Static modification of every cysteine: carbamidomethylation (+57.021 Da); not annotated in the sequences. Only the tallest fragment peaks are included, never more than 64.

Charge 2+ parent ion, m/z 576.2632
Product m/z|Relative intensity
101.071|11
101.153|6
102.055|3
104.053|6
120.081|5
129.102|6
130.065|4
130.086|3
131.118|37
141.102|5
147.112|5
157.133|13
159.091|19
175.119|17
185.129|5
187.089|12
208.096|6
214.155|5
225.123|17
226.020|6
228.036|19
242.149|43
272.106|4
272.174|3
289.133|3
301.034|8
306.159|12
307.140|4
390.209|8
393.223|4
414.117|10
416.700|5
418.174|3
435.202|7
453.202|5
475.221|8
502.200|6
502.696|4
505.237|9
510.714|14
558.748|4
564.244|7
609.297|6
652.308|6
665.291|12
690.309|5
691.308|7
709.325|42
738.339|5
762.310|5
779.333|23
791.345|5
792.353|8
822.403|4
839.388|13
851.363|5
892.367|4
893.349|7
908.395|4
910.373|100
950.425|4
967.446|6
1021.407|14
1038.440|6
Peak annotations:
ion	m/z
immonium Q	101.071
immonium E	102.055
immonium M	104.053
y1	175.119
a2	214.155
b2-NH3	225.123
b2	242.149
y2-NH3	289.133
y2	306.159
y3-NH3	418.174
y3	435.202
y8-H2O^2+	510.714
y4	564.244
y5	665.291
y6-NH3	762.310
y6	779.333
y7-H2O	892.367
y7-NH3	893.349
y7	910.373
y8-NH3	1021.407
y8	1038.440
Peptide: LQMNTEEMR
Assignment confidence: 99%
Competing matches: none
PTMs: none | Precursor error: +0.7 ppm | Explained intensity: 47% | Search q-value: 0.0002 | From protein: Uncharacterized protein (AXG93_2587s1150, A0A176WQK5) | Location: 87-95 | Taxon: Marchantia polymorpha | Neutral mass: 1150.512 Da | Residues the ladder does not order: none

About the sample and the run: The biological source of the sample is Marchantia polymorpha. The enzyme used for digestion was trypsin. The instrument in this experiment was Q Exactive Plus; ions were fragmented by HCD.